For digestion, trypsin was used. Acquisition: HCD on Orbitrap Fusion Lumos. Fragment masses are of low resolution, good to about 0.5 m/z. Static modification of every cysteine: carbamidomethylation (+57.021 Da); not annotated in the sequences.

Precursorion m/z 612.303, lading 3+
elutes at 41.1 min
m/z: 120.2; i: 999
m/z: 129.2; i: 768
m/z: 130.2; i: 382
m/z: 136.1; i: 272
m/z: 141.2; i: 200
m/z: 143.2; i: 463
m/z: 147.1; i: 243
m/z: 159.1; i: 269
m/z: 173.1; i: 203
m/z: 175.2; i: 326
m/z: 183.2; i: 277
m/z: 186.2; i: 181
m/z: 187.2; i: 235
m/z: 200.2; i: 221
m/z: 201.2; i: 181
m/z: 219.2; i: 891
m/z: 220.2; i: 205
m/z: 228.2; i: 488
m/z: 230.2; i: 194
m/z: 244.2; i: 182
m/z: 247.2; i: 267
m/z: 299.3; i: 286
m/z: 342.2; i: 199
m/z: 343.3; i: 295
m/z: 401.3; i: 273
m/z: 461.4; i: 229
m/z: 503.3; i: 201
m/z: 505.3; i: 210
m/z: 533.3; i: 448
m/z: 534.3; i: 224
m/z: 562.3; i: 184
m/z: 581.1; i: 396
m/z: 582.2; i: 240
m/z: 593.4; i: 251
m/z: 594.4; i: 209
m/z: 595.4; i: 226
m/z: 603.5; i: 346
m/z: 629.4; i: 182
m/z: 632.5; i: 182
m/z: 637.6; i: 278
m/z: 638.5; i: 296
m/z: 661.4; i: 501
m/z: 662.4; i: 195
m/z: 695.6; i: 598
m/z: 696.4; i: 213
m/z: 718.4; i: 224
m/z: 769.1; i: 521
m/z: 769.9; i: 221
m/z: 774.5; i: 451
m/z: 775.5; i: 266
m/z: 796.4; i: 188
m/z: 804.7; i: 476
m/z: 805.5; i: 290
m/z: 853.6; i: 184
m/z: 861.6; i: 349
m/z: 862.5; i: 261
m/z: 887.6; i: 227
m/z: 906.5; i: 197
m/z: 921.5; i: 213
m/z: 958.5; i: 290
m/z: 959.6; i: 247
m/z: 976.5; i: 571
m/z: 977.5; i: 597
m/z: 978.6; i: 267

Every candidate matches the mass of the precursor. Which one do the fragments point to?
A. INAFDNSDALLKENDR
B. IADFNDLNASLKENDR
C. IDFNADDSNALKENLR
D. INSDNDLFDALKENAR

Answer: A, INAFDNSDALLKENDR. Matches (b and y ions) = 14 for A, 6 for B, 5 for C and 5 for D.

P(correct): 0.99
Annotation: {"175.2": "y(1)", "533.3": "y(4)", "661.4": "y(5)", "774.5": "y(6)", "887.6": "y(7)", "958.5": "y(8)", "581.1": "y(10) 2+", "695.6": "y(12) 2+", "769.1": "y(13) 2+", "804.7": "y(14) 2+", "861.6": "y(15) 2+", "228.2": "b(2)", "299.3": "b(3)", "200.2": "a(2)", "120.2": "imm. F", "662.4": "y(5) M+1", "775.5": "y(6) M+1"}